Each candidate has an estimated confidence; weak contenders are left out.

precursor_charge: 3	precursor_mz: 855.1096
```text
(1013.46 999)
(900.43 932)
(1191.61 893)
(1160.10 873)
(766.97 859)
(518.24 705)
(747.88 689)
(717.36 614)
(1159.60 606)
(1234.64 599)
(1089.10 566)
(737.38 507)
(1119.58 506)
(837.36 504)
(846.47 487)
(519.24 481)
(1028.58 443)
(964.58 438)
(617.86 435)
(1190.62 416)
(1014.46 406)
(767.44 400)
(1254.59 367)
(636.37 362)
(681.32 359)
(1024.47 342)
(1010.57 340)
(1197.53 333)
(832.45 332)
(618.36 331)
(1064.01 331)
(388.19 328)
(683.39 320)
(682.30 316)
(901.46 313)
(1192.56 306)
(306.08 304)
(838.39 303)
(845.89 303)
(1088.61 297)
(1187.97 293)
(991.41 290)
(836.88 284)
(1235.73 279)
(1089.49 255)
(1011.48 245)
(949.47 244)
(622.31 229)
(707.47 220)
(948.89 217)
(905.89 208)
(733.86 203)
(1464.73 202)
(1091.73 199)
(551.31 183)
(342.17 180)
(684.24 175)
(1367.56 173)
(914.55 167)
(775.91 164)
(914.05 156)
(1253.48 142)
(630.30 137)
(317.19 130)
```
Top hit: VQVPVIAQGAGADSASVLYDAYAAAR
Certainty: 90%
Share of listed intensity explained: 33% | Bonds covered: 12 of 25
Marked peaks:
m/z 317.19: y3 +AAR
m/z 388.19: y4 +A
m/z 551.31: y5 +Y
m/z 622.31: y6 +A
m/z 737.38: y7 +D
m/z 900.43: y8 +Y
m/z 1013.46: y9 +L
m/z 836.88: y17^2
m/z 964.58: y20^2 +AQG
m/z 636.37: b6
m/z 707.47: b7 +A
m/z 1091.73: b12
m/z 775.91: b17^2
m/z 832.45: b18^2 +L
m/z 914.05: b19^2 +Y
m/z 1088.61: b22^2 +DAY
m/z 1159.60: b24^2 +AA
m/z 1253.48: y12-NH3
m/z 766.97: b17-H2O^2
m/z 901.46: y8 iso1
m/z 1014.46: y9 iso1

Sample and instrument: Experimental condition: organism: Sulfobacillus thermosulfidooxidans; strain: DSM 9293; genome: GCF_900176145.1; material: planktonic cells. enzyme=trypsin. Instrument: LTQ Orbitrap Elite. MS2 resolution: low (0.5 m/z tolerance).